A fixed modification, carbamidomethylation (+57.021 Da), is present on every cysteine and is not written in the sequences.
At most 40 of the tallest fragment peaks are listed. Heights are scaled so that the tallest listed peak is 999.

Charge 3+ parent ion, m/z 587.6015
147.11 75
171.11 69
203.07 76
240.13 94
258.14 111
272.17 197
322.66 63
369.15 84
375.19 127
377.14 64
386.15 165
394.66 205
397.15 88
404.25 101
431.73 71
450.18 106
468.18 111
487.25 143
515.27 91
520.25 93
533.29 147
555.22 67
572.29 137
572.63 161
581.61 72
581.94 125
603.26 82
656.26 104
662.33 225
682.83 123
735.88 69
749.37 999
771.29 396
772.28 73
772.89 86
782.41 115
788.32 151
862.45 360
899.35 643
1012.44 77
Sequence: SN(+0.98)GHASTDQLSEEKEK
Estimated probability: 95%
Modifications: deamidation on N2
Formula: C70H113N21O32
Calculated mass: 1759.7861 Da
Protein: Ras-related protein Rab-27A (RAB27A, P51159)
Position in protein: 201-216
Order taken from the database: S1-N2, G3-H4, K14-E15
Fragment assignments:
147.11 → y_1
203.07 → b_2
258.14 → y_2-H2O
369.15 → a_4
375.19 → y_6++
377.14 → b_8-H2O++
386.15 → b_8++
397.15 → b_4
404.25 → y_3
431.73 → y_7++
450.18 → b_9++
468.18 → b_5
487.25 → y_8-NH3++
520.25 → y_14+++
533.29 → y_4
555.22 → b_6
656.26 → b_7
662.33 → y_5
682.83 → y_12++
749.37 → y_6
771.29 → b_8
862.45 → y_7
899.35 → b_9

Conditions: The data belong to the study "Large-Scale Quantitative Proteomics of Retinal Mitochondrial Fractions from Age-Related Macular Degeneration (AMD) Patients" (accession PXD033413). Species sampled: Homo sapiens. Recorded for this sample: material: retinal pigment epithelium, organelle-enriched fraction; clinical group: no AMD (Minnesota Grading System stage 1). The proteins had been digested by trypsin. Instrument of acquisition: Orbitrap Fusion Lumos.